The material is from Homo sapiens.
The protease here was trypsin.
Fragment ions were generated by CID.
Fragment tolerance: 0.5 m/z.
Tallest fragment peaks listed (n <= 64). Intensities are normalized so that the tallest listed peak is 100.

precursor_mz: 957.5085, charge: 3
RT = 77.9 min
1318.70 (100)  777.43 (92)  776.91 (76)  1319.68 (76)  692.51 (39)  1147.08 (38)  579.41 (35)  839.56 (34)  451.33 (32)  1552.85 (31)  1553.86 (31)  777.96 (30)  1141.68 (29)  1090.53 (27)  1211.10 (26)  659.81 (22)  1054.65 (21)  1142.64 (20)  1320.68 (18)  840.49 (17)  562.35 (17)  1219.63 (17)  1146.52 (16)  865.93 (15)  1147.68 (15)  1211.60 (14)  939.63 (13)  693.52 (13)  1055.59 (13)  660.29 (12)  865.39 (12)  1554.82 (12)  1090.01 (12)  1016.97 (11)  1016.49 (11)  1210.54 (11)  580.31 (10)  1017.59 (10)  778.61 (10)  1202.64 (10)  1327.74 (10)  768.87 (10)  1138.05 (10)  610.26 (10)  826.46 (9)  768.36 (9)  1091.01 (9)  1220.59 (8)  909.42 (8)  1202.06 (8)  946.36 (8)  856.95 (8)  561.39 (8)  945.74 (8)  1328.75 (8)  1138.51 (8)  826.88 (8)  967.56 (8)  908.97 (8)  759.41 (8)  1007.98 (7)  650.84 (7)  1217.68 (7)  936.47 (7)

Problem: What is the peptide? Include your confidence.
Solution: TPQK(tmtpro)EESDVPQWSSQFLQK(tmtpro) (firm, 99%)

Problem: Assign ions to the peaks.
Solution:
1318.70  b9
777.43  y10++
1319.68  b9 M+1
692.51  y3
1147.08  b17++
579.41  y2
839.56  y4
451.33  y1
1552.85  y10
1553.86  y10 M+1
1141.68  y7
1090.53  b16++
1211.10  b18++
659.81  b9++
1054.65  y6
1142.64  y7 M+1
840.49  y4 M+1
562.35  y2-NH3
1219.63  b8
865.93  b12++
693.52  y3 M+1
1055.59  y6 M+1
1016.97  b15++
580.31  y2 M+1
1202.64  b8-NH3
1327.74  y8
1138.05  b17-NH3++ or b17-H2O++
610.26  b8++
826.46  y11++
1220.59  b8 M+1
909.42  b13++
561.39  y2-H2O
1328.75  y8 M+1
967.56  y5
759.41  b4
650.84  b9-H2O++

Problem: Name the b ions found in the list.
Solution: b4, b8, b9, b12, b13, b15, b16, b17 and b18.